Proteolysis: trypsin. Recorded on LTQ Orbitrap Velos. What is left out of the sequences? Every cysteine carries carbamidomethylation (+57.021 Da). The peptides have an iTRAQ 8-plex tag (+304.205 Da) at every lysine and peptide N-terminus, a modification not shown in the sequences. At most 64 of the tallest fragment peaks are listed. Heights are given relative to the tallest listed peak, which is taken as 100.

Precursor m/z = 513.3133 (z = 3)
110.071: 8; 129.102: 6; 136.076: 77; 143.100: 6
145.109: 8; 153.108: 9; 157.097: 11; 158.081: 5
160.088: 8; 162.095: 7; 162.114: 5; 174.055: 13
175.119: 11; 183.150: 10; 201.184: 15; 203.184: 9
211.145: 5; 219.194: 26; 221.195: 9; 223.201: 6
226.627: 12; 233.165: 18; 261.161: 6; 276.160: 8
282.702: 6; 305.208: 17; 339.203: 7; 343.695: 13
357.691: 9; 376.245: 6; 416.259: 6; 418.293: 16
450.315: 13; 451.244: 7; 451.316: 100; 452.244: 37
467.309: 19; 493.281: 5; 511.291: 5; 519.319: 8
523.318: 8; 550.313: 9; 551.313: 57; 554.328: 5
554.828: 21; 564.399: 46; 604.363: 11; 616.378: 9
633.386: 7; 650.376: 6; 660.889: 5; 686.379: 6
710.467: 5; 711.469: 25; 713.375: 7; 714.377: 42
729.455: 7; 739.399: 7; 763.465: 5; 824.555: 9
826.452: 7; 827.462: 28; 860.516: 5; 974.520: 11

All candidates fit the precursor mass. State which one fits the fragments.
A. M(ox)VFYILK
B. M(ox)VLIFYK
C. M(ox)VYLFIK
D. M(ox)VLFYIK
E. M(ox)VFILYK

Option C. The matched b and y ions number 6 for A, 3 for B, 10 for C, 6 for D and 3 for E.

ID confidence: high, 99%
Explained peaks: 451.316 y1, 136.076 immonium Y, 551.313 b2, 564.399 y2, 714.377 b3, 452.244 b1, 827.462 b4, 711.469 y3, 974.520 b5, 824.555 y4, 523.318 a2, 686.379 a3, 282.702 y2++, 650.376 b3-CH4SO, 763.465 b4-CH4SO